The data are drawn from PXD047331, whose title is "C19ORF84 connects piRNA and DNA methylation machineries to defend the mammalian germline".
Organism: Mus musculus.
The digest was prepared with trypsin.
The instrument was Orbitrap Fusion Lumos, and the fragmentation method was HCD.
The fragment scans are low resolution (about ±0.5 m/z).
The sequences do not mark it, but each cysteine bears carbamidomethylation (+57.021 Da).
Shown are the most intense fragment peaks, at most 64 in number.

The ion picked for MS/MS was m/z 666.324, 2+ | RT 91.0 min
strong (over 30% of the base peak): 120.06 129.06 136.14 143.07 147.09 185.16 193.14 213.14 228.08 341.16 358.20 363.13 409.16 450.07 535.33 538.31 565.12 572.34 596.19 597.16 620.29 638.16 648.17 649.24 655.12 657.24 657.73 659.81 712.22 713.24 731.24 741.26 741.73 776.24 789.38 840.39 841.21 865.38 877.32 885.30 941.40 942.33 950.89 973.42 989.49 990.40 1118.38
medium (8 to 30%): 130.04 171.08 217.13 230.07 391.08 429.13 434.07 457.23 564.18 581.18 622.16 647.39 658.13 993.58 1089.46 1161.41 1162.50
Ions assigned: {"y(3) +SM[+15.9949]R": 409.16, "y(5) +GV": 565.12, "y(6) +F": 712.22, "y(7) +Q": 840.39, "y(8) +T": 941.40, "y(10) +GY": 1161.41, "y(10)++": 581.18, "b(2) +GL": 171.08, "b(3) +G": 228.08, "b(4) +Y": 391.08, "b(6) +TQ": 620.29, "a(2)": 143.07, "precursor-H2O++": 657.24, "imm F": 120.06, "imm Y": 136.14, "y(6) M+1": 713.24, "y(7) M+1": 841.21, "y(8) M+1": 942.33}
Hits: {"GLGYTQFGVSM[+15.9949]R": 0.99}
PTMs: oxidation on M11
Molecular formula: C58H90N16O18S
Calculated monoisotopic mass: 1330.6340 Da
Backbone bonds with an ion: 7 of 11
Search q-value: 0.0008
Protein: DNA-directed RNA polymerase I subunit RPA2 (Polr1b, P70700)
Organism: Mus musculus
Residues whose order the peaks leave open: G1-L2, G8-V9, S10-R12